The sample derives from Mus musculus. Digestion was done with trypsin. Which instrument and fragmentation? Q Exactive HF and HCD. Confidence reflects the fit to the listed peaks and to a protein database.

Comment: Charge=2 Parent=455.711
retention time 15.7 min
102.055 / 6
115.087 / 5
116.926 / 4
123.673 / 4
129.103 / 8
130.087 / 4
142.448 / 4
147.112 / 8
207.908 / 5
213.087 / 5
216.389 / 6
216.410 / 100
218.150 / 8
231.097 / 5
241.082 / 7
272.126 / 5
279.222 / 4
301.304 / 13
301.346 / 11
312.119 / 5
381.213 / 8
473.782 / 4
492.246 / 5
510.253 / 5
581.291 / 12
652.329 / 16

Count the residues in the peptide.
Residues: 8.

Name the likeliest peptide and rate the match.
EEAAEYAK (confident)

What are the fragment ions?
147.112  y1
218.150  y2
381.213  y3
510.253  y4
581.291  y5
652.329  y6
129.103  y1-H2O
130.087  y1-NH3
492.246  y4-H2O
241.082  b2-H2O
312.119  b3-H2O
102.055  a1
231.097  a2
272.126  internal EAA

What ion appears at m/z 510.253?
The peak at m/z 510.253 is the ion y4, which here means the last 4 residues (EYAK), charge 1+.

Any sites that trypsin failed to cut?
No missed cleavages.

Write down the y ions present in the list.
y1, y2, y3, y4, y5 and y6.

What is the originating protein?
Small ribosomal subunit protein eS6 (Rps6, P62754), residues 204 to 211.